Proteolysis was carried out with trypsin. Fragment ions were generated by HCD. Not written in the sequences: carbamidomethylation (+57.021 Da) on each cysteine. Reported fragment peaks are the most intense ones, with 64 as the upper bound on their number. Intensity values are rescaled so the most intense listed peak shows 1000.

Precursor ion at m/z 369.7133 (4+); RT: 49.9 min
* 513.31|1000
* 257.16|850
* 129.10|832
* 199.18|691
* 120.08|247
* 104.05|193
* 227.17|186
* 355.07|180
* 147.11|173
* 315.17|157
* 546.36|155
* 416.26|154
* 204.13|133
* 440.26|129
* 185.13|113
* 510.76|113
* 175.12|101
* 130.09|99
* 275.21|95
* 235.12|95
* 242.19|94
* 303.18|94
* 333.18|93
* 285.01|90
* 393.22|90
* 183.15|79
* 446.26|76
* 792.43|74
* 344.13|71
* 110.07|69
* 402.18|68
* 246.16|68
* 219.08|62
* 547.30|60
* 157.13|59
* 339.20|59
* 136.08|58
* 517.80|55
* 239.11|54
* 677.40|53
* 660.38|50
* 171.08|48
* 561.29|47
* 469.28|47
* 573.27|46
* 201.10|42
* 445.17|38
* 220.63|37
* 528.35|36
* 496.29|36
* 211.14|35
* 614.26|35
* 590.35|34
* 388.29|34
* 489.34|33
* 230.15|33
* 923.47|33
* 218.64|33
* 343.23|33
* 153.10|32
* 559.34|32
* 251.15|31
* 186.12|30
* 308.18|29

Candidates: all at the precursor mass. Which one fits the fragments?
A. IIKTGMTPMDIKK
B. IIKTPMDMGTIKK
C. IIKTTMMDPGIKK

Option B. In terms of matched b and y ions, the counts are 6 for A, 12 for B and 6 for C.

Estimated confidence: secure
Ions assigned:
| m/z | ion |
|---|---|
| 104.05 | imm. M |
| 129.10 | y1-H2O |
| 130.09 | y1-NH3 |
| 147.11 | y1 |
| 199.18 | a2 |
| 227.17 | b2 |
| 275.21 | y2 |
| 339.20 | y6^2+ |
| 343.23 | int(IKT) |
| 344.13 | int(PMD) |
| 388.29 | y3 |
| 445.17 | int(TPMD) |
| 489.34 | y4 |
| 510.76 | y9^2+ |
| 528.35 | y5-H2O |
| 546.36 | y5 |
| 561.29 | y10^2+ |
| 677.40 | y6 |
| 792.43 | y7 |
| 923.47 | y8 |